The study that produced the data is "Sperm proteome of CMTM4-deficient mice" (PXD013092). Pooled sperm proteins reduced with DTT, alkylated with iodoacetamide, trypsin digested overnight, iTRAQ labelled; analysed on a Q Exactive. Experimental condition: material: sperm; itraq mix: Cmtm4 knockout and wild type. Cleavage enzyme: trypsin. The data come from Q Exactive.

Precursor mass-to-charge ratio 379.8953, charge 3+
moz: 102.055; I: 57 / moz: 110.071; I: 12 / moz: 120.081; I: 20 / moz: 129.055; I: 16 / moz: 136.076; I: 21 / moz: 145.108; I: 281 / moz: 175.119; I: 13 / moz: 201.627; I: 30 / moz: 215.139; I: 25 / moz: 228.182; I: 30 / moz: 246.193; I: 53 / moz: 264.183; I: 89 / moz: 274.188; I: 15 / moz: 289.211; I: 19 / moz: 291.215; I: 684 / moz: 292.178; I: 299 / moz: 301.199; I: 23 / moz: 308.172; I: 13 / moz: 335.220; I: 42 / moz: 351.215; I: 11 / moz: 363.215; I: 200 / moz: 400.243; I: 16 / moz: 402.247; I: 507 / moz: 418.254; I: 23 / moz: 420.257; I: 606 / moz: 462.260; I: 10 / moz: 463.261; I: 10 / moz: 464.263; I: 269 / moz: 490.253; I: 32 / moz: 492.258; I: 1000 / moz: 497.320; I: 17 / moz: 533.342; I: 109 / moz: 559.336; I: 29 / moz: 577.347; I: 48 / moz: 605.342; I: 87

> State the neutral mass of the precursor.
1136.664 Da, found by subtracting 1.00728 from the m/z and multiplying the difference by 3.

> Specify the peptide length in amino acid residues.
The peptide is 7 residues long.

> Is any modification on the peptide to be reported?
Yes, specifically an iTRAQ 4-plex tag on the N-terminus and an iTRAQ 4-plex tag on K7.

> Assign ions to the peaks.
| m/z | ion |
|---|---|
| 291.215 | y1 |
| 420.257 | y2 |
| 533.342 | y3 |
| 292.178 | b1 |
| 363.215 | b2 |
| 492.258 | b3 |
| 605.342 | b4 |
| 274.188 | y1-NH3 |
| 402.247 | y2-H2O |
| 201.627 | y2-H2O^2 |
| 264.183 | a1 |
| 335.220 | a2 |
| 464.263 | a3 |
| 577.347 | a4 |
| 102.055 | immonium E |
| 120.081 | immonium F |
| 145.108 | tag ion |

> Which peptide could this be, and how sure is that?
(+144.10)-FAEIIEK(+144.10) (confidence 0.98)

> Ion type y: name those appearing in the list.
y1, y2 and y3.

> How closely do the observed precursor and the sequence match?
The deviation from the calculated m/z of 379.8968 is -3.9 ppm.

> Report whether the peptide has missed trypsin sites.
No missed cleavages.